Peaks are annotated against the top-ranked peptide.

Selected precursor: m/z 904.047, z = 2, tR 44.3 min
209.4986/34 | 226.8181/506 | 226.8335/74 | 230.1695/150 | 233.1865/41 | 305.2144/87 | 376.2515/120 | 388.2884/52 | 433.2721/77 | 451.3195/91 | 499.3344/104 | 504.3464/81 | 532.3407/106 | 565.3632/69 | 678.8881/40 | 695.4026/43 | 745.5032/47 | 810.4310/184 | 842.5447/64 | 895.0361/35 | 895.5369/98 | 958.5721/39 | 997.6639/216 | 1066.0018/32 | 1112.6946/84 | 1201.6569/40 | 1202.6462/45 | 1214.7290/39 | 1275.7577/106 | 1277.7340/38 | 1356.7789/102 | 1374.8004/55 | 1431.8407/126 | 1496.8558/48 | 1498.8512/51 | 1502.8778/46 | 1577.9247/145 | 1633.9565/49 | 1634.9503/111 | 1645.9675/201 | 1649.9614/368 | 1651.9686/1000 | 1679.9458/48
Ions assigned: {"y(1)": 451.3195, "y(2)": 565.3632, "y(3)": 997.6639, "y(4)": 1112.6946, "y(5)": 1275.7577, "y(7)": 1431.8407, "b(1)": 376.2515, "b(2)": 433.2721, "b(3)": 532.3407, "b(4)": 695.4026, "b(5)": 810.4310, "b(7)": 1356.7789, "b(7)²⁺": 678.8881, "a(3)": 504.3464, "precursor-H2O²⁺": 895.0361, "precursor-NH3²⁺": 895.5369, "whole tag": 305.2144}
Match: [TMTpro]-AGVYDK[TMTpro]NK[TMTpro] - 0.99
Theoretical neutral mass: 1806.0821 Da
Bonds covered: 7 of 7
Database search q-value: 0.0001
Observed mass: 1806.079 Da

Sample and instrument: Enzyme: trypsin. Source instrument: Orbitrap Fusion Lumos.